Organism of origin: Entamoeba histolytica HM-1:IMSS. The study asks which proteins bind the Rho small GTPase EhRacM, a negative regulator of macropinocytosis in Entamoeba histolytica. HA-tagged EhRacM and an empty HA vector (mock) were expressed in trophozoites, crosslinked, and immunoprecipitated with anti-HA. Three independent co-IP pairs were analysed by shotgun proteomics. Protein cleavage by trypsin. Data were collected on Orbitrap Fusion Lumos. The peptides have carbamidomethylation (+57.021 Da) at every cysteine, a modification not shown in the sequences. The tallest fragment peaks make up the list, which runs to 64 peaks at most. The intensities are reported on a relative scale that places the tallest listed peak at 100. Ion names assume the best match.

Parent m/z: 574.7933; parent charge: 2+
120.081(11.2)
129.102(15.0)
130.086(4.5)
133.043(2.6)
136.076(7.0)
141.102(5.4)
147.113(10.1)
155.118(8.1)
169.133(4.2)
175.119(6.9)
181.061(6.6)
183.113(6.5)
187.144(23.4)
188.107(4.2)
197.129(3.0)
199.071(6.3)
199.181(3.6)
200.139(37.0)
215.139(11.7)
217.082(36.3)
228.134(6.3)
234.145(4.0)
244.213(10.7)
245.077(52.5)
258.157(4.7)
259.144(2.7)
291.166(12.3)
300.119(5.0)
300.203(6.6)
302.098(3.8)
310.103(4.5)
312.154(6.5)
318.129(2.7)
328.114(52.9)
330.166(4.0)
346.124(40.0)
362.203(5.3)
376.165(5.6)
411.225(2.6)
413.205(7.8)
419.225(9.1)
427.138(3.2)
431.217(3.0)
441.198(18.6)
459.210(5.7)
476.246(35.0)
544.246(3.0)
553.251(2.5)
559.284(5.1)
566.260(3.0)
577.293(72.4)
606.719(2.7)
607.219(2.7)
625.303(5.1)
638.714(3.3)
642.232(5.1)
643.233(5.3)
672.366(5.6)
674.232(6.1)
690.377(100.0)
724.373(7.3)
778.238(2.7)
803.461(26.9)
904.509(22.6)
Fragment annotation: y1 at 147.113 | y2 at 234.145 | y3 at 291.166 | y4 at 362.203 | y5 at 419.225 | y6 at 476.246 | y7 at 577.293 | y8 at 690.377 | y9 at 803.461 | y10 at 904.509 | b2 at 245.077 | b3 at 346.124 | b4 at 459.210 | y1-H2O at 129.102 | y1-NH3 at 130.086 | y7-H2O at 559.284 | y8-H2O at 672.366 | b3-H2O at 328.114 | b4-H2O at 441.198 | a2 at 217.082 | a3 at 318.129 | int. TI-CO at 187.144 | int. TI-H2O at 197.129 | int. TI at 215.139
ID: DETIITGGAGSK
ID confidence: secure, 99%
Alternative assignments: -
Precursor mass error: -0.0 ppm
Intensity explained: 71%
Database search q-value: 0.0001
Taxon: Entamoeba histolytica
Order not fixed by the main ion series: D1-E2